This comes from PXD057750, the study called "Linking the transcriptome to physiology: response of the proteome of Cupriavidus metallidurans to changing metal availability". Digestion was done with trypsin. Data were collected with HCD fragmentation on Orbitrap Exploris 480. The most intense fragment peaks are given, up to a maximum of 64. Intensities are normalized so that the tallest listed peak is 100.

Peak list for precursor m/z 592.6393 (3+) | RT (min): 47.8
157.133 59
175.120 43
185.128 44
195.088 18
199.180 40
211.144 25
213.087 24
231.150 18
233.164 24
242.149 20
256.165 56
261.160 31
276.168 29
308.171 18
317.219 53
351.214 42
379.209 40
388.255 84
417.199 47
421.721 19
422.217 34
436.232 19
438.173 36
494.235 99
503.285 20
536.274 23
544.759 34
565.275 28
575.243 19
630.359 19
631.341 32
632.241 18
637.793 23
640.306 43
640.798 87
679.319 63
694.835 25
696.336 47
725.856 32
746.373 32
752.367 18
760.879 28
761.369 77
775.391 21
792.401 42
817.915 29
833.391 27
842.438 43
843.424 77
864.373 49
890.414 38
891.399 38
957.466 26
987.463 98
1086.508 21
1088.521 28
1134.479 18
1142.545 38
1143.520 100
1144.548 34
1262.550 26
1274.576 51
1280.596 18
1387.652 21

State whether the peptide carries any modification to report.
No, nothing to report.

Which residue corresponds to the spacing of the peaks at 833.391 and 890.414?
The observed gap, 57.023, agrees with the residue mass of glycine (G), 57.021.

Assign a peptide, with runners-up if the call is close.
KFIIADTPGHEQYTR (prob. 0.99)

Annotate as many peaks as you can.
y1 175.120, y5 696.336, y6 833.391, y6(2+) 417.199, y7 890.414, y8 987.463, y8(2+) 494.235, y9 1088.521, y9(2+) 544.759, y11 1274.576, y11(2+) 637.793, y12 1387.652, b2 276.168, b14-H2O(2+) 792.401
Probable second peptide in the scan: AAIAGLHGENPDQNAGIK (3+, m/z 592.64): b3 256.165, y3 317.219, y4 388.255, y6 630.359, y8 842.438, y11 1142.545